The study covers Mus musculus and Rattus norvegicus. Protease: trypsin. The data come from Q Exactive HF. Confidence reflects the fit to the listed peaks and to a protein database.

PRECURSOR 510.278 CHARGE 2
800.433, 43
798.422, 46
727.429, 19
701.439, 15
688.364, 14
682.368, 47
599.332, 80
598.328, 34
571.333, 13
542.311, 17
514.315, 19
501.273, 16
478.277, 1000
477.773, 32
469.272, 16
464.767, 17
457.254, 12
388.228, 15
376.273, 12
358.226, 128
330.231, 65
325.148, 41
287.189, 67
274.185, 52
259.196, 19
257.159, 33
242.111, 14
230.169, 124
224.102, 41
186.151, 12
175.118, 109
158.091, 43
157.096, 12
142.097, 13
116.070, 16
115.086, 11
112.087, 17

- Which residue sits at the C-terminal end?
  R (arginine).

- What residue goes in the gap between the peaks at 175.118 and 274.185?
  The residue matching the gap of 99.067 is valine (V), residue mass 99.068.

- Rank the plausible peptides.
  [+229.1629]-GAPSGM[+15.9949]VR, probability 99%

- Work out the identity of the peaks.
  112.087 Imm-R-17; 158.091 y1-17; 175.118 y1; 224.102 PSG-18 internal; 230.169 whole tag; 242.111 PSG internal; 257.159 y2-17; 259.196 a1; 274.185 y2; 287.189 b1; 330.231 a2; 358.226 b2; 478.277 precursor-64(2+); 501.273 precursor-18(2+); 514.315 a4; 542.311 b4; 571.333 a5; 598.328 y6-64; 599.332 b5; 682.368 b6-64

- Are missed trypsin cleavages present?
  Count: 0.

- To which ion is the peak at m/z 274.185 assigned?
  The m/z 274.185 peak is y2, meaning the last 2 residues (VR), charge 1+.